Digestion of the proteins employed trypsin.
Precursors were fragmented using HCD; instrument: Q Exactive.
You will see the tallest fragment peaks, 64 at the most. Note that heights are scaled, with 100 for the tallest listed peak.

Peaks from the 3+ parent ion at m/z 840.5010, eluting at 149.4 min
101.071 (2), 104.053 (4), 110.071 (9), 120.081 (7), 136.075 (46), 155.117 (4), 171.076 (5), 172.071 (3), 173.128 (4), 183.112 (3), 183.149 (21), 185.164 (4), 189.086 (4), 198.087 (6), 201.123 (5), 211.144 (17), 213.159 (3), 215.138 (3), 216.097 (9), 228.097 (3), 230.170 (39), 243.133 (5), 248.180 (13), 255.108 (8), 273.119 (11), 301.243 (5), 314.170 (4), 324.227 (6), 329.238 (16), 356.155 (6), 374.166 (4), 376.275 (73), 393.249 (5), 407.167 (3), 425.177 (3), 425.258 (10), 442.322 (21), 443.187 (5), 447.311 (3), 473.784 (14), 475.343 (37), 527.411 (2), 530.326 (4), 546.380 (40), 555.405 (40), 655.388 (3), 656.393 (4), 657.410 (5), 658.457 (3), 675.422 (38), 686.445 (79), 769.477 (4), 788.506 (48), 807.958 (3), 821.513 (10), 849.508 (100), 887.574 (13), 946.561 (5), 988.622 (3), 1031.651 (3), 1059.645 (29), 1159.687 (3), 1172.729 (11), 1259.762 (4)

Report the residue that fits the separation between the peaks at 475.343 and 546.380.
Gap of 71.037 observed, consistent with residue mass 71.037 for alanine (A).

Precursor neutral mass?
In daltons, 2518.481, from (m/z − 1.00728) × 3.

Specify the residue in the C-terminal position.
Lysine, symbol K.

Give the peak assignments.
| m/z | ion |
|---|---|
| 104.053 | Imm-M |
| 136.075 | Imm-Y |
| 171.076 | internal ST-H2O |
| 172.071 | internal GN |
| 173.128 | internal LS-CO |
| 183.112 | internal LS-H2O |
| 183.149 | internal PI-CO |
| 185.164 | internal VI-CO |
| 189.086 | internal ST |
| 198.087 | internal NT-H2O |
| 201.123 | internal LS |
| 211.144 | internal PI |
| 213.159 | internal VI |
| 215.138 | internal IE-CO |
| 216.097 | internal NT |
| 230.170 | whole tag |
| 243.133 | internal IE |
| 255.108 | internal TGN-H2O |
| 273.119 | internal TGN |
| 301.243 | a1 |
| 314.170 | internal IEA |
| 324.227 | internal PIL |
| 329.238 | b1 |
| 374.166 | internal TGNT |
| 376.275 | y1 |
| 442.322 | b2 |
| 475.343 | y2 |
| 527.411 | a3 |
| 546.380 | y3 |
| 555.405 | b3 |
| 657.410 | y4-H2O |
| 675.422 | y4 |
| 686.445 | b4 |
| 788.506 | y5 |
| 821.513 | a5 |
| 849.508 | b5 |
| 887.574 | y6 |
| 946.561 | b6 |
| 988.622 | y7 |
| 1031.651 | a7 |
| 1059.645 | b7 |
| 1159.687 | y9 |
| 1172.729 | b8 |
| 1259.762 | b9 |

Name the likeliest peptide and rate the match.
(tmt)-VLLMYPILSTGNTVIEAVK(tmt)
Estimated confidence: 99%
Other possibilities: n/a

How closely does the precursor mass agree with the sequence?
Expected m/z 840.5023; deviation -1.5 ppm.

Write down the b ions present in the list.
b1, b2, b3, b4, b5, b6, b7, b8 and b9.

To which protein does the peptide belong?
Uracil phosphoribosyltransferase homolog (Uprt, B1AVZ0), residues 235 to 253.